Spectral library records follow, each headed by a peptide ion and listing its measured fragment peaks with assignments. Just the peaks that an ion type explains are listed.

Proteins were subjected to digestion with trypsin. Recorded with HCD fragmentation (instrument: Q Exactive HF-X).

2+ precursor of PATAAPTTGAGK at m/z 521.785
peak(129.104, 14) <y1-H2O>;
peak(130.088, 3) <y1-NH3>;
peak(141.104, 63) <a2>;
peak(145.100, 4) <AT-CO internal>;
peak(147.115, 4) <y1>;
peak(155.084, 3) <AT-H2O internal>;
peak(169.099, 69) <b2>;
peak(171.116, 2) <PT-CO internal>;
peak(173.095, 11) <AT internal>;
peak(186.126, 4) <y2-H2O>;
peak(187.110, 2) <y2-NH3>;
peak(199.110, 2) <PT internal>;
peak(204.136, 8) <y2>;
peak(226.122, 12) <ATA-H2O internal>;
peak(244.132, 7) <ATA internal>;
peak(252.138, 17) <b3-H2O>;
peak(270.149, 33) <b3>;
peak(275.174, 4) <y3>;
peak(313.191, 4) <a4>;
peak(316.178, 9) <y7 2+>;
peak(323.175, 18) <b4-H2O>;
peak(332.197, 8) <y4>;
peak(341.187, 20) <b4>;
peak(351.696, 4) <y8 2+>;
peak(384.229, 9) <a5>;
peak(394.215, 15) <b5-H2O>;
peak(412.225, 16) <b5>;
peak(428.220, 6) <PTTGA internal>;
peak(428.735, 7) <y10-H2O 2+>;
peak(433.246, 11) <y5>;
peak(464.257, 12) <y11-H2O 2+>;
peak(512.781, 31) <p-H2O 2+>;
peak(534.292, 6) <y6>;
peak(613.339, 7) <y7-H2O>;
peak(631.349, 100) <y7>;
peak(684.378, 3) <y8-H2O>;
peak(702.387, 43) <y8>;
peak(773.426, 29) <y9>;
peak(856.465, 3) <y10-H2O>;
peak(874.474, 62) <y10>;
peak(927.499, 4) <y11-H2O>;
peak(945.510, 27) <y11>
Probability correct: 0.99